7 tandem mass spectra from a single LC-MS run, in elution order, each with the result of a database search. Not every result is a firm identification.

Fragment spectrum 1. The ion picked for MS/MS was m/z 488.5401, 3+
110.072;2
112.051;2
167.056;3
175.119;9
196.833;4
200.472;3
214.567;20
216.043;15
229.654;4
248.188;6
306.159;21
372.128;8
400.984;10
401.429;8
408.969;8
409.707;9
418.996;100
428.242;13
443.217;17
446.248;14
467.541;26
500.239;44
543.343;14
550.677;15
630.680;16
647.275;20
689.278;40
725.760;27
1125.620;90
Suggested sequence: (+229.16)-ESY(+79.97)QM(+15.99)GHMR
Conf.: 98%
Mods: a TMT 6/10/11-plex tag on the N-terminus, phosphorylation on Y3 and oxidation on M5 | Calculated mass: 1462.5937 Da | Protein match: Disintegrin and metalloproteinase domain-containing protein 10 (ADAM10, O14672) | Organism: Homo sapiens
Annotation:
y1 175.119
y2 306.159
y3 443.217
y4 500.239
y5 647.275
b2 446.248
b3 689.278
imm H 110.072
imm Y(ph) 216.043

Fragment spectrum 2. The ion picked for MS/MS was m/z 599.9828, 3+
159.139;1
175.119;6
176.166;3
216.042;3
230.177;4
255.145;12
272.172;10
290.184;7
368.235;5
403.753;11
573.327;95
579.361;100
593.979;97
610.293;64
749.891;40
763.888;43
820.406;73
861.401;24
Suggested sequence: (+229.16)-SLY(+79.97)TSMARPPLPR
Conf.: 95%
Mods: a TMT 6/10/11-plex tag on the N-terminus and phosphorylation on Y3 | Calculated mass: 1796.9211 Da | Protein match: Unconventional myosin-Ie (MYO1E, Q12965) | Organism: Homo sapiens
Annotation:
y1 175.119
y2 272.172
y5 579.361
y5 2+ 290.184
y6 2+ 368.235
y7 2+ 403.753
b5 861.401
b8 2+ 610.293
b11 2+ 763.888
y2-NH3 255.145
precursor-H2O 3+ 593.979
imm Y(ph) 216.042

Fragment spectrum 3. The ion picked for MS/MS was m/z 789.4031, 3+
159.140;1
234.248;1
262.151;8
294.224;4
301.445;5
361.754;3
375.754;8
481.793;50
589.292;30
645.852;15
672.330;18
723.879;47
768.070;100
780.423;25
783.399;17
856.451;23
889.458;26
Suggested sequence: (+229.16)-K(+229.16)YPDY(+79.97)IQIAM(+15.99)PTESR
Conf.: 90%
Mods: a TMT 6/10/11-plex tag on the N-terminus, a TMT 6/10/11-plex tag on K1, phosphorylation on Y5 and oxidation on M10 | Calculated mass: 2365.1795 Da | Protein match: Phosphatidylcholine:ceramide cholinephosphotransferase 2 (SGMS2, Q8NHU3) | Organism: Homo sapiens
Annotation:
y2 262.151
y5 589.292
b2 2+ 375.754
b4 2+ 481.793
b7 2+ 723.879
b8 2+ 780.423
b10 2+ 889.458
y8-CH4SO 856.451
precursor-CH4SO 3+ 768.070
precursor-H2O 3+ 783.399

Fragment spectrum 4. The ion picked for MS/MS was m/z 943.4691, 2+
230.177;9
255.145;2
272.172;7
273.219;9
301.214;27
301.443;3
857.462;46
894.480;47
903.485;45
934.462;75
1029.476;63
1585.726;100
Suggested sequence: (+229.16)-APSASVDSSLY(+79.97)NLPR
Conf.: 60%
Annotation:
y2 272.172
y8 1029.476
y14 1585.726
b7 857.462
y2-NH3 255.145
precursor-H3PO4 2+ 894.480
precursor-H2O 2+ 934.462

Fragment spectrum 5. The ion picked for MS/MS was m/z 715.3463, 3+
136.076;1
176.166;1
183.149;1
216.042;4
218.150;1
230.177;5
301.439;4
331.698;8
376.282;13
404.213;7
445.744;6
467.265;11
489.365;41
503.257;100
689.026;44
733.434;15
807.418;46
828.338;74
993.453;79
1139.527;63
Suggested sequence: (+229.16)-FERPMDYY(+79.97)EDLK(+229.16)
Conf.: 70%
Could also be: (+229.16)-FERPMDY(+79.97)YEDLK(+229.16) (prob. 25%)
Protein match: Nectin-3 (NECTIN3, Q9NQS3) | Organism: Homo sapiens
Annotation, assuming the first:
y1 376.282
y2 489.365
y4 733.434
y6 1139.527
b3 2+ 331.698
b5 2+ 445.744
b6 2+ 503.257
b10 2+ 828.338
imm Y 136.076
imm Y(ph) 216.042

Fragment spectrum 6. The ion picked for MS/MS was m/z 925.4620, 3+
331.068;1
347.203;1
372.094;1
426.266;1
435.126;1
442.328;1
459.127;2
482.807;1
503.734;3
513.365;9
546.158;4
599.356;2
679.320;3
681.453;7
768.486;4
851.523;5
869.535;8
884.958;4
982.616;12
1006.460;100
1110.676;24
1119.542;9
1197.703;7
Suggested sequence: (+229.16)-VLAPASTLQSSY(+79.97)QIPTENSMTAR
Conf.: 80%
Could also be: (+229.16)-VLAPASTLQSS(+79.97)YQIPTENSMTAR (prob. 20%)
Protein match: Desmoglein-2 (DSG2, Q14126) | Organism: Homo sapiens
Annotation, assuming the first:
y3 347.203
y6 679.320
y9 1006.460
y9 2+ 503.734
y10 1119.542
b2 442.328
b3 513.365
b5 681.453
b6 768.486
b7 869.535
b8 982.616
b9 1110.676
b10 1197.703
b7-H2O 851.523
internal-SY(+79.97) 331.068
internal-Y(+79.97)Q 372.094
internal-SY(+79.97)Q 459.127
internal-QSSY(+79.97) 546.158

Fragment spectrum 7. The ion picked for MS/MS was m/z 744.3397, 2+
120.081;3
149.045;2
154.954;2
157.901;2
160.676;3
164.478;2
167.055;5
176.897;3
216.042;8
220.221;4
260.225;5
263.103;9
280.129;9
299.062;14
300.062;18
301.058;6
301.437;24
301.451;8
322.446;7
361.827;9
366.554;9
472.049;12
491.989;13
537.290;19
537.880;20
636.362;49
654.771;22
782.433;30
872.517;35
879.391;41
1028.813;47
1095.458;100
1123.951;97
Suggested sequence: (+229.16)-SGYVY(+79.97)SELNF
Conf.: 99%
Mods: a TMT 6/10/11-plex tag on the N-terminus and phosphorylation on Y5 | Calculated mass: 1486.6584 Da | Protein match: Allergin-1 (MILR1, Q7Z6M3) | Organism: Homo sapiens
Annotation:
y2 280.129
b3 537.290
b4 636.362
b5 879.391
b7 1095.458
y2-NH3 263.103
imm F 120.081
imm Y(ph) 216.042

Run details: The sample was obtained from Homo sapiens. Sample details: material: KRAS G12C lung cancer cell lines; genotype: KRAS G12C; extract: phosphotyrosine peptide enrichment (anti-pY-1000 and IMAC). Protein digestion was performed with trypsin. Run on Q Exactive.